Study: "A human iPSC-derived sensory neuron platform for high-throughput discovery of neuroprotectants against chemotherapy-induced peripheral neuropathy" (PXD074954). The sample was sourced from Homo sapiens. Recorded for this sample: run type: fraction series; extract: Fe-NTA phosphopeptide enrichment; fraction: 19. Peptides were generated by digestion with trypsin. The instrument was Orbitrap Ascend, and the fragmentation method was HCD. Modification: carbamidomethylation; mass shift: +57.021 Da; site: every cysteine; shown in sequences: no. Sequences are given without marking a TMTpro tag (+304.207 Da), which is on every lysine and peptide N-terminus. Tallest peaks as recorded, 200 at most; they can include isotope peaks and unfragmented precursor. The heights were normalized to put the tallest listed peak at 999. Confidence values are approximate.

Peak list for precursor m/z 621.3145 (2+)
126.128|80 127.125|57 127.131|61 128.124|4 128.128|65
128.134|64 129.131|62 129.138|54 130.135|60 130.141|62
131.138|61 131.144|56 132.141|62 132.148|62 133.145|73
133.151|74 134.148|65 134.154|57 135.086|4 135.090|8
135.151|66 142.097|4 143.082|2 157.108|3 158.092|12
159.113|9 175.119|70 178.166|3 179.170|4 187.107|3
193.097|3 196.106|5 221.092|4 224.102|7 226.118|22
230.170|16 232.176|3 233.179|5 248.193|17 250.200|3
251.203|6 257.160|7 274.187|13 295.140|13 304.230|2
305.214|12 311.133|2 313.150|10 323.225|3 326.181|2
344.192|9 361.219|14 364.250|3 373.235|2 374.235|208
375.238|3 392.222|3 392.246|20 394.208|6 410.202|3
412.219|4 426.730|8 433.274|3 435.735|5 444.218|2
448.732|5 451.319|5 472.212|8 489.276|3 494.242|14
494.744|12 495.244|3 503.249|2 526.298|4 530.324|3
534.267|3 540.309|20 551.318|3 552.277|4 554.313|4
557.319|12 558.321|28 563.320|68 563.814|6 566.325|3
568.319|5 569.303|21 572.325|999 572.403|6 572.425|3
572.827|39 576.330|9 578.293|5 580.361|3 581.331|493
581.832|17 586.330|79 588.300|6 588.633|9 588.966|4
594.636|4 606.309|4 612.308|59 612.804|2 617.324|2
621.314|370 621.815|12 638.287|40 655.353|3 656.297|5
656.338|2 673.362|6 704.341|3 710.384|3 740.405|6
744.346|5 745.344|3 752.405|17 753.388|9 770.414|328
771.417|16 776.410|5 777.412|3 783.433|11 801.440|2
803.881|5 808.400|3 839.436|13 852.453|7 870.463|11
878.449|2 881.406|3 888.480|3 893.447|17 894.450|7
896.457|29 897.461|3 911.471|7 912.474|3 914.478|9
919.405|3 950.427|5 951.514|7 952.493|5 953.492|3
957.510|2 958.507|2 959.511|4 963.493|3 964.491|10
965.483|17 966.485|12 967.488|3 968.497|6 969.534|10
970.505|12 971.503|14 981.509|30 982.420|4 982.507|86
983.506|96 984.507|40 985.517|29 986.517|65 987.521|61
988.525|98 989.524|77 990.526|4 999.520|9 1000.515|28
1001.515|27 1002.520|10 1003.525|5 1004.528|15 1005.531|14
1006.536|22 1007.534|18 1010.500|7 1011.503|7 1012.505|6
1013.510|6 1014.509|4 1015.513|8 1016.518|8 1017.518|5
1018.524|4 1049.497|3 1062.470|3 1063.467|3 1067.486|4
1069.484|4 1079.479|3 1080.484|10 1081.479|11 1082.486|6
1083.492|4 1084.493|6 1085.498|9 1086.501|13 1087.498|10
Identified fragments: 175.119 (y1 +R); 274.187 (y2 +V); 361.219 (y3 +S); 489.276 (y4 +Q); 586.330 (y5 +P); 673.362 (y6 +S); 770.414 (y7 +P); 472.212 (b1 +S[+79.9663]); 656.297 (b3 +PS); 881.406 (b5 +PQ); 157.108 (y1-H2O); 158.092 (y1-NH3); 257.160 (y2-NH3); 344.192 (y3-NH3); 568.319 (y5-H2O); 569.303 (y5-NH3); 655.353 (y6-H2O); 656.338 (y6-NH3); 752.405 (y7-H2O); 753.388 (y7-NH3); 558.321 (b3-H3PO4); 638.287 (b3-H2O); 783.433 (b5-H3PO4); 870.463 (b6-H3PO4); 950.427 (b6-H2O); 969.534 (b7-H3PO4); 1049.497 (b7-H2O); 444.218 (a1); 572.325 (precursor-H3PO4++); 612.308 (precursor-H2O++); 621.314 (precursor++); 159.113 (SV-CO internal); 187.107 (SV internal); 226.118 (PQ internal); 295.140 (SPQ-H2O internal); 313.150 (SPQ internal); 410.202 (PSPQ internal); 412.219 (PQSV internal); 305.214 (intact tag); 126.128 (reporter); 127.125 (reporter); 127.131 (reporter); 128.124 (reporter); 128.128 (reporter); 128.134 (reporter); 129.131 (reporter); 129.138 (reporter); 130.135 (reporter); 130.141 (reporter); 131.138 (reporter); 131.144 (reporter); 132.141 (reporter); 132.148 (reporter); 133.145 (reporter); 133.151 (reporter); 134.148 (reporter); 134.154 (reporter); 135.151 (reporter); 572.827 (precursor-H3PO4++ isotope); 621.815 (precursor++ isotope); 771.417 (y7 isotope)
Best candidate: S[+79.9663]PSPQSVR
Reliability: 0.98
Other possibilities: none found
Modifications: phosphorylation on S1
Calculated monoisotopic mass: 1240.6138 Da
Error: +0.6 ppm
Bonds covered: 7 of 7
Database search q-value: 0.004
Taxon: Homo sapiens
Specificity: one end was not made by the enzyme
Residues whose order the peaks leave open: none